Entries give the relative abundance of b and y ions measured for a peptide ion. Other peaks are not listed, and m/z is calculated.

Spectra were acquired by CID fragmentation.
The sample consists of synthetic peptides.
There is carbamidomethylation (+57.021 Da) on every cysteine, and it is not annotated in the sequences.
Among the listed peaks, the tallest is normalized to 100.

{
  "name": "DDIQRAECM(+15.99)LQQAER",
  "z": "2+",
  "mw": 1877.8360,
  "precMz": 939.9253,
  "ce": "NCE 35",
  "peaks": [
  {"x": 824.898, "y": 100, "label": "y13(2+)"},
  {"x": 828.385, "y": 14, "label": "b7"},
  {"x": 882.412, "y": 64, "label": "y14(2+)"},
  {"x": 1051.466, "y": 7, "label": "y8"}
]
}

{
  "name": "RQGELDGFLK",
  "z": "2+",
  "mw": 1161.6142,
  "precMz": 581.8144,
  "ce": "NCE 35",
  "peaks": [
  {"x": 260.197, "y": 13, "label": "y2"},
  {"x": 285.167, "y": 1, "label": "b2"},
  {"x": 378.685, "y": 1, "label": "b7(2+)"},
  {"x": 407.265, "y": 2, "label": "y3"},
  {"x": 452.220, "y": 7, "label": "b8(2+)"},
  {"x": 464.287, "y": 82, "label": "y4"},
  {"x": 471.231, "y": 14, "label": "b4"},
  {"x": 508.762, "y": 2, "label": "b9(2+)"},
  {"x": 692.398, "y": 8, "label": "y6"},
  {"x": 699.342, "y": 100, "label": "b6"},
  {"x": 756.363, "y": 16, "label": "b7"},
  {"x": 878.462, "y": 4, "label": "y8"},
  {"x": 903.432, "y": 65, "label": "b8"},
  {"x": 1006.520, "y": 5, "label": "y9"},
  {"x": 1016.516, "y": 65, "label": "b9"}
]
}

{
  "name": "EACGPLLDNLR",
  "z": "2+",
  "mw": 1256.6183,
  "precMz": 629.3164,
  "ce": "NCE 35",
  "peaks": [
  {"x": 288.203, "y": 5, "label": "y2"},
  {"x": 361.118, "y": 8, "label": "b3"},
  {"x": 402.246, "y": 24, "label": "y3"},
  {"x": 418.139, "y": 3, "label": "b4"},
  {"x": 420.751, "y": 9, "label": "y7(2+)"},
  {"x": 449.261, "y": 4, "label": "y8(2+)"},
  {"x": 517.273, "y": 84, "label": "y4"},
  {"x": 529.277, "y": 100, "label": "y9(2+)"},
  {"x": 564.795, "y": 3, "label": "y10(2+)"},
  {"x": 741.360, "y": 10, "label": "b7"},
  {"x": 743.441, "y": 3, "label": "y6"},
  {"x": 840.494, "y": 40, "label": "y7"},
  {"x": 856.387, "y": 3, "label": "b8"},
  {"x": 897.515, "y": 49, "label": "y8"},
  {"x": 1057.546, "y": 4, "label": "y9"},
  {"x": 1083.514, "y": 2, "label": "b10"}
]
}

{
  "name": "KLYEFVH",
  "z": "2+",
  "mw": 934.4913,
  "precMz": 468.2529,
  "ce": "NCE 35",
  "peaks": [
  {"x": 156.077, "y": 53, "label": "y1"},
  {"x": 242.186, "y": 10, "label": "b2"},
  {"x": 255.145, "y": 8, "label": "y2"},
  {"x": 347.663, "y": 2, "label": "y5(2+)"},
  {"x": 390.718, "y": 1, "label": "b6(2+)"},
  {"x": 402.214, "y": 16, "label": "y3"},
  {"x": 404.205, "y": 2, "label": "y6(2+)"},
  {"x": 405.250, "y": 5, "label": "b3"},
  {"x": 531.256, "y": 13, "label": "y4"},
  {"x": 534.292, "y": 7, "label": "b4"},
  {"x": 681.361, "y": 5, "label": "b5"},
  {"x": 694.320, "y": 100, "label": "y5"},
  {"x": 780.429, "y": 70, "label": "b6"},
  {"x": 807.404, "y": 87, "label": "y6"}
]
}

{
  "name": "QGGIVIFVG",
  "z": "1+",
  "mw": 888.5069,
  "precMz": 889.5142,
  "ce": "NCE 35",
  "peaks": [
  {"x": 356.193, "y": 1, "label": "b4"},
  {"x": 435.260, "y": 2, "label": "y4"},
  {"x": 455.261, "y": 8, "label": "b5"},
  {"x": 534.329, "y": 2, "label": "y5"},
  {"x": 568.345, "y": 20, "label": "b6"},
  {"x": 715.414, "y": 35, "label": "b7"},
  {"x": 814.482, "y": 100, "label": "b8"}
]
}

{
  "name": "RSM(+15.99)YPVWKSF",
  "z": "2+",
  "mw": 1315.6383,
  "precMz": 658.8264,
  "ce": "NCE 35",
  "peaks": [
  {"x": 253.118, "y": 8, "label": "y2"},
  {"x": 381.213, "y": 14, "label": "y3"},
  {"x": 382.211, "y": 2, "label": "y6(2+)"},
  {"x": 391.176, "y": 2, "label": "b3"},
  {"x": 468.723, "y": 5, "label": "b7(2+)"},
  {"x": 532.771, "y": 3, "label": "b8(2+)"},
  {"x": 554.239, "y": 16, "label": "b4"},
  {"x": 567.293, "y": 42, "label": "y4"},
  {"x": 576.287, "y": 73, "label": "b9(2+)"},
  {"x": 651.292, "y": 1, "label": "b5"},
  {"x": 750.360, "y": 85, "label": "b6"},
  {"x": 763.414, "y": 5, "label": "y6"},
  {"x": 936.440, "y": 100, "label": "b7"},
  {"x": 1064.535, "y": 22, "label": "b8"}
]
}

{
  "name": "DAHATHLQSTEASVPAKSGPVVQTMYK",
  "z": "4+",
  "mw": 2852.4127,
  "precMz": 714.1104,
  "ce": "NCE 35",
  "peaks": [
  {"x": 292.144, "y": 1, "label": "b8(3+)"},
  {"x": 310.176, "y": 2, "label": "y2"},
  {"x": 321.154, "y": 2, "label": "b9(3+)"},
  {"x": 324.130, "y": 3, "label": "b3"},
  {"x": 373.683, "y": 3, "label": "b7(2+)"},
  {"x": 385.199, "y": 2, "label": "y6(2+)"},
  {"x": 395.167, "y": 3, "label": "b4"},
  {"x": 397.851, "y": 2, "label": "b11(3+)"},
  {"x": 413.225, "y": 1, "label": "y11(3+)"},
  {"x": 421.530, "y": 1, "label": "b12(3+)"},
  {"x": 437.712, "y": 12, "label": "b8(2+)"},
  {"x": 441.217, "y": 5, "label": "y3"},
  {"x": 450.541, "y": 1, "label": "b13(3+)"},
  {"x": 469.255, "y": 5, "label": "y13(3+)"},
  {"x": 481.228, "y": 5, "label": "b9(2+)"},
  {"x": 483.260, "y": 6, "label": "y8(2+)"},
  {"x": 496.215, "y": 4, "label": "b5"},
  {"x": 502.278, "y": 3, "label": "y14(3+)"},
  {"x": 511.771, "y": 3, "label": "y9(2+)"},
  {"x": 515.915, "y": 2, "label": "b15(3+)"},
  {"x": 531.752, "y": 7, "label": "b10(2+)"},
  {"x": 539.594, "y": 3, "label": "b16(3+)"},
  {"x": 542.264, "y": 3, "label": "y4"},
  {"x": 554.968, "y": 4, "label": "y16(3+)"},
  {"x": 555.287, "y": 4, "label": "y10(2+)"},
  {"x": 582.292, "y": 7, "label": "b17(3+)"},
  {"x": 596.273, "y": 22, "label": "b11(2+)"},
  {"x": 597.982, "y": 9, "label": "y17(3+)"},
  {"x": 611.303, "y": 5, "label": "b18(3+)"},
  {"x": 619.334, "y": 8, "label": "y11(2+)"},
  {"x": 630.310, "y": 14, "label": "b19(3+)"},
  {"x": 631.792, "y": 32, "label": "b12(2+)"},
  {"x": 633.274, "y": 13, "label": "b6"},
  {"x": 654.853, "y": 6, "label": "y12(2+)"},
  {"x": 660.675, "y": 9, "label": "y19(3+)"},
  {"x": 662.661, "y": 3, "label": "b20(3+)"},
  {"x": 670.323, "y": 21, "label": "y5"},
  {"x": 675.308, "y": 21, "label": "b13(2+)"},
  {"x": 695.684, "y": 100, "label": "b21(3+)"},
  {"x": 703.379, "y": 97, "label": "y13(2+)"},
  {"x": 724.842, "y": 5, "label": "b14(2+)"},
  {"x": 728.706, "y": 3, "label": "b22(3+)"},
  {"x": 746.358, "y": 7, "label": "b7"},
  {"x": 752.913, "y": 8, "label": "y14(2+)"},
  {"x": 769.391, "y": 8, "label": "y6"},
  {"x": 771.393, "y": 3, "label": "b23(3+)"},
  {"x": 773.368, "y": 3, "label": "b15(2+)"},
  {"x": 786.742, "y": 5, "label": "y22(3+)"},
  {"x": 796.429, "y": 33, "label": "y15(2+)"},
  {"x": 805.075, "y": 4, "label": "b24(3+)"},
  {"x": 808.887, "y": 2, "label": "b16(2+)"},
  {"x": 820.425, "y": 8, "label": "y23(3+)"},
  {"x": 831.948, "y": 41, "label": "y16(2+)"},
  {"x": 844.104, "y": 16, "label": "y24(3+)"},
  {"x": 848.755, "y": 3, "label": "b25(3+)"},
  {"x": 868.460, "y": 3, "label": "y7"},
  {"x": 872.934, "y": 3, "label": "b17(2+)"},
  {"x": 874.417, "y": 17, "label": "b8"},
  {"x": 889.790, "y": 4, "label": "y25(3+)"},
  {"x": 896.469, "y": 22, "label": "y17(2+)"},
  {"x": 903.110, "y": 3, "label": "b26(3+)"},
  {"x": 913.469, "y": 1, "label": "y26(3+)"},
  {"x": 916.450, "y": 2, "label": "b18(2+)"},
  {"x": 944.961, "y": 5, "label": "b19(2+)"},
  {"x": 946.993, "y": 8, "label": "y18(2+)"},
  {"x": 961.449, "y": 4, "label": "b9"},
  {"x": 965.512, "y": 10, "label": "y8"},
  {"x": 990.509, "y": 24, "label": "y19(2+)"},
  {"x": 993.487, "y": 2, "label": "b20(2+)"},
  {"x": 1022.534, "y": 9, "label": "y9"},
  {"x": 1043.022, "y": 2, "label": "b21(2+)"},
  {"x": 1054.538, "y": 5, "label": "y20(2+)"},
  {"x": 1062.496, "y": 2, "label": "b10"},
  {"x": 1092.556, "y": 2, "label": "b22(2+)"},
  {"x": 1109.566, "y": 10, "label": "y10"},
  {"x": 1111.080, "y": 7, "label": "y21(2+)"},
  {"x": 1237.661, "y": 1, "label": "y11"},
  {"x": 1405.751, "y": 2, "label": "y13"},
  {"x": 1448.676, "y": 2, "label": "b14"}
]
}